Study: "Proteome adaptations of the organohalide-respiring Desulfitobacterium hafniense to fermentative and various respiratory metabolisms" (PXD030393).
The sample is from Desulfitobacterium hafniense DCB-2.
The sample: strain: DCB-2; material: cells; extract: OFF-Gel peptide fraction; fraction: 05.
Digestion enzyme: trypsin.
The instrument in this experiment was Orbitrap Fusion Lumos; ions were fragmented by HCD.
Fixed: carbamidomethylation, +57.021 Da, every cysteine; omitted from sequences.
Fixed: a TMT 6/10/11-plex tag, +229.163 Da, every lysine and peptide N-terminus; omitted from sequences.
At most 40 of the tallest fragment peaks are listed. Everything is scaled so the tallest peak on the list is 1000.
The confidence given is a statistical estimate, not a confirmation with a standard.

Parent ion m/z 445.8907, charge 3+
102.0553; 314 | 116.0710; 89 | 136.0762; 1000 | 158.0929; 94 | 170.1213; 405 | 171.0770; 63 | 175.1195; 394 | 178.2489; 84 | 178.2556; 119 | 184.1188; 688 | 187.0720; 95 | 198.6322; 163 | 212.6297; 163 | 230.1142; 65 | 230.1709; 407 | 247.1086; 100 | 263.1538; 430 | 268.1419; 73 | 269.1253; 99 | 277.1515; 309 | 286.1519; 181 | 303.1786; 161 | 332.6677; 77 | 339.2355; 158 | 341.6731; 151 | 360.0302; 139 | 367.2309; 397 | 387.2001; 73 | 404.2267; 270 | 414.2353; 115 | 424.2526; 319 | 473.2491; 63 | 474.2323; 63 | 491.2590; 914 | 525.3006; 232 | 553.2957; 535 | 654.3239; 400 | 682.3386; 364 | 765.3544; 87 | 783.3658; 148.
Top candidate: HGEEYSTQR [99%]
Elemental formula: C53[13C]4H87N16[15N]O20 | Theoretical neutral mass: 1334.6418 Da | Precursor mass error: +6.3 ppm | Explained intensity: 81% | Protein match: Beta-lactamase domain protein (Dhaf_1187, B8G130) | Protein positions: 23-31 | Measured neutral mass: 1334.650 Da | Order not fixed by the main ion series: none
Peaks accounted for: 102.0553: immonium E, 136.0762: immonium Y, 158.0929: y1-NH3, 175.1195: y1, 184.1188: b1++, 187.0720: internal GE, 212.6297: b2++, 230.1142: internal TQ, 230.1709: whole tag, 277.1515: b3++, 286.1519: y2-NH3, 303.1786: y2, 332.6677: b4-H2O++, 339.2355: a1, 341.6731: b4++, 367.2309: b1, 387.2001: y3-NH3, 404.2267: y3, 424.2526: b2, 473.2491: y4-H2O, 474.2323: y4-NH3, 491.2590: y4, 525.3006: a3, 553.2957: b3, 654.3239: y5, 682.3386: b4, 765.3544: y6-H2O, 783.3658: y6